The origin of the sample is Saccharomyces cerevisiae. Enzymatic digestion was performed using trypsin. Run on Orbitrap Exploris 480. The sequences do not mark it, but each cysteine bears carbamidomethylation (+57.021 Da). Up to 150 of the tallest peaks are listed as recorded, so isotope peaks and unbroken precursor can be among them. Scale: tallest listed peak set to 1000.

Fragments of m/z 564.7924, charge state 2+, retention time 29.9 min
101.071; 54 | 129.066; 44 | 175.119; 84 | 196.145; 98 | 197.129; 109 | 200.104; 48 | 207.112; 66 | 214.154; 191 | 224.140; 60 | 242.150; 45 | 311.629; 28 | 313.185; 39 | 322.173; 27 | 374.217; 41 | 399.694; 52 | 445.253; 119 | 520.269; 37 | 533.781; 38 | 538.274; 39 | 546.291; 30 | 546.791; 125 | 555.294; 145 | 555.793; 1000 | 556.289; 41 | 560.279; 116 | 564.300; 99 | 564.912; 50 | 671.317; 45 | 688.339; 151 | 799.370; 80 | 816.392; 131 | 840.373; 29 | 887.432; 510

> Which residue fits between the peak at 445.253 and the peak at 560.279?
The two peaks differ by 115.026; this matches aspartate (D), residue mass 115.027.

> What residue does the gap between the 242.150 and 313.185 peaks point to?
Observed difference: 71.035. Matching residue: alanine (A). Residue mass: 71.037.

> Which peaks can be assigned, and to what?
101.071 (a_1); 200.104 (AQ internal); 214.154 (a_2); 224.140 (b_2-H2O); 242.150 (b_2); 313.185 (b_3); 374.217 (y_3); 399.694 (y_7-H2O^2+); 445.253 (y_4); 520.269 (b_9^2+); 555.793 (prec-H2O^2+); 560.279 (y_5); 671.317 (y_6-NH3); 688.339 (y_6); 799.370 (y_7-NH3); 816.392 (y_7); 887.432 (y_8)

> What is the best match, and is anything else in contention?
#1 QIAQQDAQRA: very high

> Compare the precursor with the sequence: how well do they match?
With a calculated m/z of 564.7914, the error comes to +1.7 ppm.

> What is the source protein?
Prohibitin-2 (PHB2, P50085), residues 218 to 227.

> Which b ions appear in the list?
b2, b3 and b9.